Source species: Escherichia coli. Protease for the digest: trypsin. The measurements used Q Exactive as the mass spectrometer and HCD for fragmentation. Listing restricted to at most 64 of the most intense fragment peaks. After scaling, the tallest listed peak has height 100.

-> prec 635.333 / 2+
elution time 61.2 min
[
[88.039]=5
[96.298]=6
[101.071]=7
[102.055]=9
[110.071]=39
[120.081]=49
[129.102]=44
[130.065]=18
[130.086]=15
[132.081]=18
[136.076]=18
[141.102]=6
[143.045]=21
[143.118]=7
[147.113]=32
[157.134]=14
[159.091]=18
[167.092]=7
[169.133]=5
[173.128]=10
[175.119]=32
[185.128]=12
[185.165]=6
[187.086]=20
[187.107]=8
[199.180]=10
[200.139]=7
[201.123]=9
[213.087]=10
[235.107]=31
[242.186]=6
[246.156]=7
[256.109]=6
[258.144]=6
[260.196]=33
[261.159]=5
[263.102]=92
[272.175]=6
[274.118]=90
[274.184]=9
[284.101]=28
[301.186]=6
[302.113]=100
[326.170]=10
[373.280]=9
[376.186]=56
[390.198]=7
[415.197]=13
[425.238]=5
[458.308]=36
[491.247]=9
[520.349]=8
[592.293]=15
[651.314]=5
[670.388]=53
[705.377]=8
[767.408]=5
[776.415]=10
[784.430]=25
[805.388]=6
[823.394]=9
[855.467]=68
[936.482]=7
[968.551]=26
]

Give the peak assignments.
175.12: y1 | 246.16: y2 | 458.31: y4 | 670.39: y6 | 784.43: y7 | 855.47: y8 | 968.55: y9 | 302.11: b2 | 415.20: b3 | 767.41: y7-NH3 | 284.10: b2-H2O | 88.04: a1 | 274.12: a2 | 326.17: int. PDL | 425.24: int. PDLV | 159.09: immonium W

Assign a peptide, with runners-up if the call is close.
DWIANPDLVAR
Chance of being right: 0.99

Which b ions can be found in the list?
b2 and b3.

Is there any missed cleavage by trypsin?
There are none.